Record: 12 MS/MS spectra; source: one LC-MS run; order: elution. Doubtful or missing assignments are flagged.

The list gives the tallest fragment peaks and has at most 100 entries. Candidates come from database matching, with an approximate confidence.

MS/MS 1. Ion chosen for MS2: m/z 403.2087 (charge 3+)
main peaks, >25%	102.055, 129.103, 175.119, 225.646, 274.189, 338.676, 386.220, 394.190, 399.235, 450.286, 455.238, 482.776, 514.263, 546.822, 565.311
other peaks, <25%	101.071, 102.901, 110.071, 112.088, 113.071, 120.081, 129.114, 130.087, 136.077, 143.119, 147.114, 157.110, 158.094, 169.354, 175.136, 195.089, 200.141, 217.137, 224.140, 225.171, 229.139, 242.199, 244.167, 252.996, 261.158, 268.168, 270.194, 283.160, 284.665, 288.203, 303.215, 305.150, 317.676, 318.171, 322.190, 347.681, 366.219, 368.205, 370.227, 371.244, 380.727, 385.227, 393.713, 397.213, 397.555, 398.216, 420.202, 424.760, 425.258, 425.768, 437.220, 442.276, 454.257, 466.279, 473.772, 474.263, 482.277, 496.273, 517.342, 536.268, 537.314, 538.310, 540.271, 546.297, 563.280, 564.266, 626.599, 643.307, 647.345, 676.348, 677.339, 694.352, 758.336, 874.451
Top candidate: unidentified

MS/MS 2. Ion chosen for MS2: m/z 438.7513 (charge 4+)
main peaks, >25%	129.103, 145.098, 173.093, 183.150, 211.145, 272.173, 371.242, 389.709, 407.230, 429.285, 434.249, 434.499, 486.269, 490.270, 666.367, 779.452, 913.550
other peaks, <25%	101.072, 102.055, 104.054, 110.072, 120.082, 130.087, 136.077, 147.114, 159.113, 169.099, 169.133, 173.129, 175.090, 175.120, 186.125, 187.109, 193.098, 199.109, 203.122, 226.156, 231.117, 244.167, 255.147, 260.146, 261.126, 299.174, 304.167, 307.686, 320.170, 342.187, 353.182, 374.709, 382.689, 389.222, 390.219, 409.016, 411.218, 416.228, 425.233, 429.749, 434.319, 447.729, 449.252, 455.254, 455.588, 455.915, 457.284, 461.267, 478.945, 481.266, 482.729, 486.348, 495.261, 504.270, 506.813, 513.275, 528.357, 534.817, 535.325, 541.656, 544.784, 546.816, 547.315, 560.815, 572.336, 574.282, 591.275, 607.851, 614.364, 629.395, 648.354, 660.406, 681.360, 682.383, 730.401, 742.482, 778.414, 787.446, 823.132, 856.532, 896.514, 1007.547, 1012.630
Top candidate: EGGKERPASLLKDVPR 0.90
Molecular formula: C75H130N24O24
Calculated mass: 1750.9690 Da
Precursor error: +4.1 ppm
Cleavages seen: 7 of 15
Source protein: Tetrapyrrole methylase family protein / MazG family protein (SAMN02745219_01012, A0A1M6DV47)
Position in protein: 352-367
Identified fragments: 175.120 y1; 272.173 y2; 371.242 y3; 186.125 y3^2+; 486.269 y4; 614.364 y5; 307.686 y5^2+; 541.656 y15^3+; 513.275 b10^2+; 255.147 y2-NH3; 299.174 y5-NH3^2+; 320.170 b6-H2O^2+; 447.729 b9-H2O^2+; 504.270 b10-H2O^2+; 560.815 b11-H2O^2+; 102.055 a1; 434.249 prec-H2O^4+; 434.499 prec-NH3^4+

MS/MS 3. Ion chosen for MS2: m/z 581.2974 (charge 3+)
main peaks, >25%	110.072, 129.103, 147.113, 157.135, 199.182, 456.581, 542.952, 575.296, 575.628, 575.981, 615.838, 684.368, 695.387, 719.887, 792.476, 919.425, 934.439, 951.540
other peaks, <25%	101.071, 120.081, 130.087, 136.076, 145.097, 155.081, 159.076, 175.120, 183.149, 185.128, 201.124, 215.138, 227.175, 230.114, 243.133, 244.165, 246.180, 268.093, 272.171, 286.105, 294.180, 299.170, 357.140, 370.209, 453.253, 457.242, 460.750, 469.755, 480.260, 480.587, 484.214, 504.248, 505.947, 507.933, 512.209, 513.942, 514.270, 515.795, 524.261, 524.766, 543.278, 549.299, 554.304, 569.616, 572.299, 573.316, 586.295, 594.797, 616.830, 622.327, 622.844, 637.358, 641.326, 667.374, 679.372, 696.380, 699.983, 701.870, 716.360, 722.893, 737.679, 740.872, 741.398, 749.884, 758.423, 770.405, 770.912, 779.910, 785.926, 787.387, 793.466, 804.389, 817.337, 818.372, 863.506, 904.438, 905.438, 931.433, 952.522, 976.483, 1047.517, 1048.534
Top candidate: DSTAHAEILAMREAAR 0.90
Molecular formula: C71H120N24O25S
Calculated mass: 1740.8577 Da
Precursor error: +7.3 ppm
Cleavages seen: 7 of 15
Source protein: tRNA-specific adenosine deaminase (tadA, A0A1M6LF37)
Position in protein: 49-64
Identified fragments: 175.120 y1; 515.795 y9^2+; 615.838 y11^2+; 684.368 y12^2+; 719.887 y13^2+; 480.260 y13^3+; 770.405 y14^2+; 513.942 y14^3+; 542.952 y15^3+; 512.209 b5; 716.360 y6-NH3; 787.387 y7-NH3; 286.105 b3-H2O; 357.140 b4-H2O; 484.214 a5; 575.296 prec-H2O^3+; 110.072 Imm-H; 575.628 prec-H2O^3+ iso1; 770.912 y14^2+ iso1

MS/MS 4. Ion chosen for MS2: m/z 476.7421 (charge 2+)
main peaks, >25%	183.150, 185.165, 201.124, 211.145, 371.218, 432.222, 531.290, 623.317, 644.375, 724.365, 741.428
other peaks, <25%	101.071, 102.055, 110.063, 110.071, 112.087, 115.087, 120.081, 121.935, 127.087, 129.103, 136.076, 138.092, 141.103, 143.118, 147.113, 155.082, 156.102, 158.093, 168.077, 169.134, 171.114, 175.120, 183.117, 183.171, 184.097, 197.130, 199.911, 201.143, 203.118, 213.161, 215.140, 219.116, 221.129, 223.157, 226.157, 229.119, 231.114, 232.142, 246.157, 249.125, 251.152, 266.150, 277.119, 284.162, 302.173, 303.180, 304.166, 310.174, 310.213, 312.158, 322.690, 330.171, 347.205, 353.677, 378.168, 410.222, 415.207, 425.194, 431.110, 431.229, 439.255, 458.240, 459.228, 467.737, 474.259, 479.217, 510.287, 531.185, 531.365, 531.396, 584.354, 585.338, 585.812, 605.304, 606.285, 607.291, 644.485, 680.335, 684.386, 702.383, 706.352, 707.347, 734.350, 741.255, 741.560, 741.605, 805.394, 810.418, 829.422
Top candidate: DLTFETAR 0.60
Identified fragments: 175.120 y1; 246.157 y2; 347.205 y3; 623.317 y5; 724.365 y6; 229.119 b2; 330.171 b3; 606.285 b5; 158.093 y1-NH3; 458.240 y4-H2O; 605.304 y5-H2O; 706.352 y6-H2O; 353.677 y6-H2O^2+; 410.222 y7-H2O^2+; 459.228 b4-H2O; 201.124 a2; 302.173 a3; 467.737 prec-H2O^2+; 378.168 int TFE; 479.217 int TFET; 102.055 Imm-E; 112.087 Imm-R-NH3; 120.081 Imm-F

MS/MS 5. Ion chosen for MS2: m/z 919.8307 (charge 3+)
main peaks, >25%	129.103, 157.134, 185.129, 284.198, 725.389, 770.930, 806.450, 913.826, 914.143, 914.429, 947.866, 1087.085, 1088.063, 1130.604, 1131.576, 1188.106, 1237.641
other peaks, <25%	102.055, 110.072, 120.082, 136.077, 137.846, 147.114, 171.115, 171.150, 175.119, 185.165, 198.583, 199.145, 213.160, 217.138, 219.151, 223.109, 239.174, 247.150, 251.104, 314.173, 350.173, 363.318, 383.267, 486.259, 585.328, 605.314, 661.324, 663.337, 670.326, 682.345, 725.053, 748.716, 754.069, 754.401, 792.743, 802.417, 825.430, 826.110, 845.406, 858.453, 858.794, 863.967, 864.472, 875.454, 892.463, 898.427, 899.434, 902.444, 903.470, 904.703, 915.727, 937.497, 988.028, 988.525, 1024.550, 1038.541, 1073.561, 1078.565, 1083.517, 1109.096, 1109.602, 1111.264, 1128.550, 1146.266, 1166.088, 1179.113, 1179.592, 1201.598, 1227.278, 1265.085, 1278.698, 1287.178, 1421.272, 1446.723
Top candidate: AIVVDSPTTFDAPVKEPERFK(+42.01)AAAR 0.55 / AIVVDSPTTFDAPVK(+42.01)EPERFKAAAR 0.40
Source protein: Aldehyde:ferredoxin oxidoreductase (SAMN02745219_01163, A0A1M6EA57)
Position in protein: 201-225
Identified fragments, taking the likeliest candidate: 175.119 y1; 770.930 y13^2+; 806.450 y14^2+; 863.967 y15^2+; 937.497 y16^2+; 988.028 y17^2+; 1038.541 y18^2+; 1087.085 y19^2+; 1130.604 y20^2+; 1188.106 y21^2+; 1237.641 y22^2+; 825.430 y22^3+; 1287.178 y23^2+; 858.453 y23^3+; 185.129 b2; 284.198 b3; 383.267 b4; 585.328 b6; 1078.565 y19-NH3^2+; 1179.113 y21-H2O^2+; 1179.592 y21-NH3^2+; 1128.550 b11-H2O; 875.454 b17-H2O^2+; 157.134 a2; 913.826 prec-H2O^3+; 914.143 prec-NH3^3+; 171.150 int VV-CO; 185.165 int IV-CO; 199.145 int VV; 213.160 int IV; 314.173 int VVD; 350.173 int TTF; 102.055 Imm-E; 120.082 Imm-F; 858.794 y23^3+ iso1; 988.525 y17^2+ iso1

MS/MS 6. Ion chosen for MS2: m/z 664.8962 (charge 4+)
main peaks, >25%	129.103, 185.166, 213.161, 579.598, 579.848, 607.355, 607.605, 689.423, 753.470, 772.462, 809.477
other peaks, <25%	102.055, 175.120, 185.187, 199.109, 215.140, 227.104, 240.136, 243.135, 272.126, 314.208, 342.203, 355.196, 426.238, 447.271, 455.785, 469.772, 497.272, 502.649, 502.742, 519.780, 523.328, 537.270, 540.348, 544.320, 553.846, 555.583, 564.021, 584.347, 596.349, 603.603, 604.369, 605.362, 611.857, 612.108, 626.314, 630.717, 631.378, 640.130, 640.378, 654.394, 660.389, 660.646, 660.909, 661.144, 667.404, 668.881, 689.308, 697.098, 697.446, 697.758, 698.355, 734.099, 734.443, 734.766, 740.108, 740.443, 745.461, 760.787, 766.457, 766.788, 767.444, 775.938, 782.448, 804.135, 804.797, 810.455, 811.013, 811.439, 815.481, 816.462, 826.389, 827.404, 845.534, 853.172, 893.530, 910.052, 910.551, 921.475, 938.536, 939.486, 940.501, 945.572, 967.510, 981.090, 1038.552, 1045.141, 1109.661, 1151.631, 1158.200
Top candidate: VLEPEKAAEAIKGLTPVPIRGQIAR 0.99
Molecular formula: C119H206N34O34
Calculated mass: 2655.5436 Da
Precursor error: +4.6 ppm
Cleavages seen: 19 of 24
Source protein: sulfate adenylyltransferase (SAMN02745219_03055, A0A1M6L4S9)
Position in protein: 15-39
Identified fragments: 175.120 y1; 544.320 y5; 910.551 y8; 455.785 y8^2+; 553.846 y10^2+; 604.369 y11^2+; 660.909 y12^2+; 689.423 y13^2+; 753.470 y14^2+; 502.649 y14^3+; 540.348 y15^3+; 845.534 y16^2+; 564.021 y16^3+; 910.052 y17^2+; 945.572 y18^2+; 630.717 y18^3+; 981.090 y19^2+; 654.394 y19^3+; 1045.141 y20^2+; 697.098 y20^3+; 1109.661 y21^2+; 740.108 y21^3+; 1158.200 y22^2+; 772.462 y22^3+; 579.598 y22^4+; 815.481 y23^3+; 611.857 y23^4+; 853.172 y24^3+; 640.130 y24^4+; 213.161 b2; 342.203 b3; 767.444 b7; 967.510 b9; 1038.552 b10; 519.780 b10^2+; 1151.631 b11; 640.378 b12^2+; 668.881 b13^2+; 775.938 b15^2+; 766.788 b22^3+; 893.530 y8-NH3; 447.271 y8-NH3^2+; 185.166 a2; 314.208 a3; 660.389 prec-H2O^4+; 660.646 prec-NH3^4+; 199.109 int TP; 215.140 int LT; 227.104 int EP; 243.135 int LE; 272.126 int AAE; 355.196 int PEK; 426.238 int PEKA; 497.272 int PEKAA; 626.314 int PEKAAE; 102.055 Imm-E; 579.848 y22^4+ iso1; 612.108 y23^4+ iso1; 740.443 y21^3+ iso1

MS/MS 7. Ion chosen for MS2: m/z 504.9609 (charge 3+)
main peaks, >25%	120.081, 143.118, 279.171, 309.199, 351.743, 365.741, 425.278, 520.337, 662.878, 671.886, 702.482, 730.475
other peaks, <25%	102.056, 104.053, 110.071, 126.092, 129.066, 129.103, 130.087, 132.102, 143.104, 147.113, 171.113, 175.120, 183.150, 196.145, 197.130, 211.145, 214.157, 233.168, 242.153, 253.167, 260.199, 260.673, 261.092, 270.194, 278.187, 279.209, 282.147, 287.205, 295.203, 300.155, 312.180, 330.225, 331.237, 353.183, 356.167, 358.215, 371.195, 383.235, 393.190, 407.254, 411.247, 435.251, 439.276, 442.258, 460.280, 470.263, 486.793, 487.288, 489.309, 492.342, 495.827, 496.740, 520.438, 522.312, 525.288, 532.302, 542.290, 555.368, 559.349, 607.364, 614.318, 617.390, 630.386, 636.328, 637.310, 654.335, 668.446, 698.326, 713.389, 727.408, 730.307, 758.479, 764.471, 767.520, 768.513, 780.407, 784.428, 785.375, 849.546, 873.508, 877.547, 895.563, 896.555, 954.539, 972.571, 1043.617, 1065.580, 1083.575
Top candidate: GIEK(+42.01)AVDKAVEAIK 0.99
Molecular formula: C67H117N17O22
Calculated mass: 1511.8559 Da
Precursor error: +3.3 ppm
Cleavages seen: 12 of 13
Source protein: Chaperonin GroEL (groEL, A0A1M6E6S5)
Position in protein: 119-132
Identified fragments: 147.113 y1; 260.199 y2; 331.237 y3; 460.280 y4; 559.349 y5; 630.386 y6; 758.479 y7; 873.508 y8; 972.571 y9; 486.793 y9^2+; 1043.617 y10; 522.312 y10^2+; 607.364 y11^2+; 671.886 y12^2+; 171.113 b2; 300.155 b3; 470.263 b4; 954.539 b9; 129.103 y1-H2O; 130.087 y1-NH3; 662.878 y12-H2O^2+; 282.147 b3-H2O; 312.180 b6-NH3^2+; 143.118 a2; 353.183 int EK(+42.01)A-H2O; 371.195 int EK(+42.01)A; 102.056 Imm-E; 126.092 Imm-K(ac)-NH3

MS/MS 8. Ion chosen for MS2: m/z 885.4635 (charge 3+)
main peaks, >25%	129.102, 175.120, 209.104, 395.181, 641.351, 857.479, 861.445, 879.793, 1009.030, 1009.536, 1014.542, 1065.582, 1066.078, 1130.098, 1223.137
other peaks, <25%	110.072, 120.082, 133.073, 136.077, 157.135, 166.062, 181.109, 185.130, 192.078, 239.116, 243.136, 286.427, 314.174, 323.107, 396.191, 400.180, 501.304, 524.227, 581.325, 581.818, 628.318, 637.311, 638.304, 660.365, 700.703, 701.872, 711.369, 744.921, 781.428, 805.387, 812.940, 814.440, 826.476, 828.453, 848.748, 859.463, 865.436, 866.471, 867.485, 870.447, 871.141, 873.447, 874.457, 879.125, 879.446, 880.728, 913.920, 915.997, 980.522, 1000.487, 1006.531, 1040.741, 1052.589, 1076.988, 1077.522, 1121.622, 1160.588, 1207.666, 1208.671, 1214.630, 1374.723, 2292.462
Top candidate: AHWELGETLDIIDFERGAKVAGAR 0.90
Molecular formula: C118H184N34O36
Calculated mass: 2653.3612 Da
Precursor error: +2.8 ppm
Cleavages seen: 6 of 23
Source protein: Serine--tRNA ligase (serS, A0A1M6LFE2)
Position in protein: 138-161
Identified fragments: 175.120 y1; 581.325 y11^2+; 1009.536 y19^2+; 1066.078 y20^2+; 209.104 b2; 395.181 b3; 524.227 b4; 637.311 b5; 857.479 y16-NH3^2+; 1214.630 y22-H2O^2+; 181.109 a2; 879.446 prec-H2O^3+; 879.793 prec-NH3^3+; 110.072 Imm-H; 120.082 Imm-F

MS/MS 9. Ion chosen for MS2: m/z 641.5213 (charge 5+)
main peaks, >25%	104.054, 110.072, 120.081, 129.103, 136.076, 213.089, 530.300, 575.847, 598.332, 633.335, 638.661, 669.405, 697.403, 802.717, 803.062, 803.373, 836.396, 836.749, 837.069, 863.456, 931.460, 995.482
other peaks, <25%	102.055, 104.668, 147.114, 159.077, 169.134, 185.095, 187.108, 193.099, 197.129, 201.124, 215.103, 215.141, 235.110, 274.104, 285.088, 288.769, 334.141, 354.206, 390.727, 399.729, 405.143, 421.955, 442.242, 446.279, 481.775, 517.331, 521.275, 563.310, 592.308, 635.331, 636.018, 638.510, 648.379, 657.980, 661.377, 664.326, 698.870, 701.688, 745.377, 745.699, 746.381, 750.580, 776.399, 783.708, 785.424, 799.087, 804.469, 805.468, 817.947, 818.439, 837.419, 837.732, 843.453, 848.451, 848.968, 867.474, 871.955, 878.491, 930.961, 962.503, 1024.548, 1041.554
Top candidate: RLGDVGVTGDMIEGMAKDAMGHGMLKFNPR 0.85
Molecular formula: C135H223N41O41S4
Calculated mass: 3202.5508 Da
Precursor error: +6.0 ppm
Cleavages seen: 10 of 29
Source protein: Alcohol dehydrogenase (SAMN02745219_01399, A0A1M6F877)
Position in protein: 340-369
Identified fragments: 661.377 y5; 481.775 y8^2+; 930.961 y17^2+; 995.482 y18^2+; 701.688 y19^3+; 783.708 y21^3+; 802.717 y22^3+; 836.396 y23^3+; 442.242 b4; 598.332 b6; 697.403 b7; 399.729 b8^2+; 390.727 b8-H2O^2+; 669.405 a7; 274.104 int TGD; 405.143 int TGDM; 102.055 Imm-E; 104.054 Imm-M; 110.072 Imm-H; 120.081 Imm-F; 931.460 y17^2+ iso1

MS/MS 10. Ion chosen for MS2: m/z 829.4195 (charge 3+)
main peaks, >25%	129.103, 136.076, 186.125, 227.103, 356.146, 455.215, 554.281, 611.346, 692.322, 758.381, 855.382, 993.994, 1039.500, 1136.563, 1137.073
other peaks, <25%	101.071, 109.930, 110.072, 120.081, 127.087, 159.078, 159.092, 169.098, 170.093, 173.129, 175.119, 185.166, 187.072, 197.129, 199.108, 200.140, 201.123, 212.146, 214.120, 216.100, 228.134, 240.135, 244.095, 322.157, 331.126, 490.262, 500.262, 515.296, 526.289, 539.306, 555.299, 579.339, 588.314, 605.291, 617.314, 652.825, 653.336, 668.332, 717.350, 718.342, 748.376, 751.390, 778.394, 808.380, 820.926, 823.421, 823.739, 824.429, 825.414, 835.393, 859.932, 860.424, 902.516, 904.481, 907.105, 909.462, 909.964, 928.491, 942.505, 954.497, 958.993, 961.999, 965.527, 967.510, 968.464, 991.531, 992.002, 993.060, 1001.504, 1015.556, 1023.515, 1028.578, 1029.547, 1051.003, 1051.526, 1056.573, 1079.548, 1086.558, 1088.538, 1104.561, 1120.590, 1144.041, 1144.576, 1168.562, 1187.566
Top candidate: no reliable match

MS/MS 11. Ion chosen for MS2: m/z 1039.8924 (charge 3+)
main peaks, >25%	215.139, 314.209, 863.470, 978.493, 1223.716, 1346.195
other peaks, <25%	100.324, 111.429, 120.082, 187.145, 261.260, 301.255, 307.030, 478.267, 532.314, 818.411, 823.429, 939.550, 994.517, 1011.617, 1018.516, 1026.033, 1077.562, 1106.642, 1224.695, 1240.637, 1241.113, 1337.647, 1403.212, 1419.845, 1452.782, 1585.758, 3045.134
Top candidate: none found

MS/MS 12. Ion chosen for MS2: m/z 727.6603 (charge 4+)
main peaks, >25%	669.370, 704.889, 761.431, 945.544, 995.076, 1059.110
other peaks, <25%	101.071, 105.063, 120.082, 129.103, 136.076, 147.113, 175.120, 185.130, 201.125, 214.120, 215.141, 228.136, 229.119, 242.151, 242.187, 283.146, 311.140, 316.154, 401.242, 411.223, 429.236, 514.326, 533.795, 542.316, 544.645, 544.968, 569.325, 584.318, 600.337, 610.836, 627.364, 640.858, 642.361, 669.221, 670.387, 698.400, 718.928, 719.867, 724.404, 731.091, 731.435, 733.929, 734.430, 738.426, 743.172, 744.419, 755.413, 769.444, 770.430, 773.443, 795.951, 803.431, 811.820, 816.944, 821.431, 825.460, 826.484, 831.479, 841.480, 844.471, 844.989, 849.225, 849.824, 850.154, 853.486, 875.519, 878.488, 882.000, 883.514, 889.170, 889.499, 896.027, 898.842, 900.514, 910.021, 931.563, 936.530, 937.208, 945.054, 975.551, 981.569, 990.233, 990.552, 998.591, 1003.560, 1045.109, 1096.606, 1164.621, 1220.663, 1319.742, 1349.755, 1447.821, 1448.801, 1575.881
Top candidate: VNFDQIGGKAQVIAAITNAIKQVAANPR 0.60
Identified fragments: 175.120 y1; 627.364 y6; 755.413 y7; 883.514 y8; 698.400 y13^2+; 733.929 y14^2+; 769.444 y15^2+; 875.519 y17^2+; 731.091 y22^3+; 849.824 y25^3+; 898.842 y26^3+; 214.120 b2; 841.480 b25^3+; 1059.110 y21-NH3^2+; 101.071 Imm-Q; 120.082 Imm-F; 734.430 y14^2+ iso1; 850.154 y25^3+ iso1

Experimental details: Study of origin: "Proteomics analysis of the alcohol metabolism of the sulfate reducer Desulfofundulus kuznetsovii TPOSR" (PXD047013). The sample was obtained from Desulfofundulus sp. TPOSR. Conditions of this sample: strain: TPOSR (DSM 110707); genome: GCF_011393055.1; material: cells; treatment: lactate (20 mM) as electron donor; time: mid-exponential phase. Digestion: trypsin. Acquisition details: instrument Orbitrap Exploris 480, fragmentation HCD.